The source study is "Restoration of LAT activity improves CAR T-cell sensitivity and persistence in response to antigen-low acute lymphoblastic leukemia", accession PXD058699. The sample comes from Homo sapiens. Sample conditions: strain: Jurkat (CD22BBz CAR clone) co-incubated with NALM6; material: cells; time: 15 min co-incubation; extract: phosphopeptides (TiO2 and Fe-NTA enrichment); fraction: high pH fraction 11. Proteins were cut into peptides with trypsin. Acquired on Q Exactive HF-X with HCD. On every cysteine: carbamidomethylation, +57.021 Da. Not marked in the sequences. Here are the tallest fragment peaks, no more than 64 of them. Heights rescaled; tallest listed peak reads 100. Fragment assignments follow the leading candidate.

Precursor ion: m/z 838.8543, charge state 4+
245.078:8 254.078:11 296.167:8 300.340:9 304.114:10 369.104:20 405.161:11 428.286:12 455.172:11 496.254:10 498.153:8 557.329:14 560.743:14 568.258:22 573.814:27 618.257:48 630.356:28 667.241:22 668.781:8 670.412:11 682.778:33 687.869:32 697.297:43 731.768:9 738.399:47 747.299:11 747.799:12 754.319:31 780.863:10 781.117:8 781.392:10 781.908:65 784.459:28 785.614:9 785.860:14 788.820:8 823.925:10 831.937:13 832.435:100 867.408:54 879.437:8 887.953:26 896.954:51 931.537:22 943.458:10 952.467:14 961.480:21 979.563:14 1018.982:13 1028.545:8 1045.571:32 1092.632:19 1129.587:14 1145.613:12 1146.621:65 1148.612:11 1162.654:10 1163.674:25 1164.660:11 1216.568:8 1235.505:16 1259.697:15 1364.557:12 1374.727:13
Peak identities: 296.167 -> y2 +DR(+6.02); 428.286 -> y3 +K(+4.03); 557.329 -> y4 +E; 670.412 -> y5 +L; 784.459 -> y6 +N; 931.537 -> y7 +F; 1045.571 -> y8 +N; 1146.621 -> y9 +T; 573.814 -> y9^2+; 1259.697 -> y10 +I; 630.356 -> y10^2+; 1374.727 -> y11 +D; 687.869 -> y11^2+; 738.399 -> y12^2+ +T; 781.908 -> y13^2+ +S; 832.435 -> y14^2+ +T; 896.954 -> y15^2+ +E; 961.480 -> y16^2+ +E; 1018.982 -> y17^2+ +D; 455.172 -> b4; 568.258 -> b5 +L; 697.297 -> b6 +E; 754.319 -> b7 +G; 867.408 -> b8 +L; 1028.545 -> y8-NH3; 1129.587 -> y9-NH3; 823.925 -> y14-NH3^2+; 887.953 -> y15-H2O^2+; 952.467 -> y16-H2O^2+; 667.241 -> b12-H3PO4^2+; 731.768 -> b13-H3PO4^2+; 245.078 -> int(DE); 304.114 -> int(STD); 405.161 -> int(TSTD)
Best match: MADHLEGLS(+79.97)S(+79.97)DDEETSTDITNFNLEK(+4.03)DR(+6.02)
Reliability: 99%
Mass error: +3.2 ppm; Intensity explained: 68%; Backbone bonds with an ion: 21 of 27; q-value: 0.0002; Protein match: PAX3- and PAX7-binding protein 1 (PAXBP1, Q9Y5B6); Protein positions: 549-576; Protein's organism: Homo sapiens; Observed mass: 3351.388 Da; Residues whose order the peaks leave open: M1-H4, S9-D11, D27-R28